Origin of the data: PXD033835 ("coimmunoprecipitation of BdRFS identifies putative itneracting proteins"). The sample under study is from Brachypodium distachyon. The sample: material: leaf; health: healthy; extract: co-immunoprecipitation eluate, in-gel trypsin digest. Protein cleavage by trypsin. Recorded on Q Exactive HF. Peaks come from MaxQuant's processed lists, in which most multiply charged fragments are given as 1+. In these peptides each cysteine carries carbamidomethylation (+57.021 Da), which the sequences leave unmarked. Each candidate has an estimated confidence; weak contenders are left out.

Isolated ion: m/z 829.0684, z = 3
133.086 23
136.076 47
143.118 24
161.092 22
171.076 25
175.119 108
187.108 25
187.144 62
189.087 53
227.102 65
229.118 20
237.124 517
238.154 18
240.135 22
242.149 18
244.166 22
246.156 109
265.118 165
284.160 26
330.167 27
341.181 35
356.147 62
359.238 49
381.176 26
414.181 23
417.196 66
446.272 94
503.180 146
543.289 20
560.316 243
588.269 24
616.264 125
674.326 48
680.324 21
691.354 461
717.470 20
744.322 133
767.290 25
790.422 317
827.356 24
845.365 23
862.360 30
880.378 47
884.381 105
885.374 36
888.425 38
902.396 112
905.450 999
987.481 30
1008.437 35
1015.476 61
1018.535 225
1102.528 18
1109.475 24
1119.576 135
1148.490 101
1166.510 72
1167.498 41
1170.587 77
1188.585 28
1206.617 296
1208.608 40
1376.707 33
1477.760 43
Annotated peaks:
905.45: y8
237.12: a2
691.35: y6
790.42: y7
1206.62: y11
560.32: y5
1018.54: y9
265.12: b2
503.18: internal PEEM(+15.99)
1119.58: y10
744.32: internal PEEM(+15.99)IQ
616.26: internal PEEM(+15.99)I
246.16: y2
175.12: y1
1148.49: b10-H2O
446.27: y4
1166.51: b10
417.20: internal STID
227.10: internal PE
356.15: internal PEE
189.09: internal ST
359.24: y3
674.33: y6-NH3
136.08: Imm-Y
880.38: b7
1477.76: y14
888.43: y8-NH3
1008.44: b8
1376.71: y13
862.36: b7-H2O
330.17: internal TID
767.29: b6
171.08: internal ST-H2O
1109.48: b9
161.09: internal ST-CO
543.29: y5-NH3
229.12: internal ID
1102.53: y20-NH3++
242.15: internal IQ
Possible identities:
  TYPEEM(+15.99)IQTGISTIDVMNSIAR, 99%
Formula: C105H173N27O38S2
Explained intensity: 84%
Bond coverage: 17 of 21
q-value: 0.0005
Residues the ladder does not order: T1-Y2, P3-M6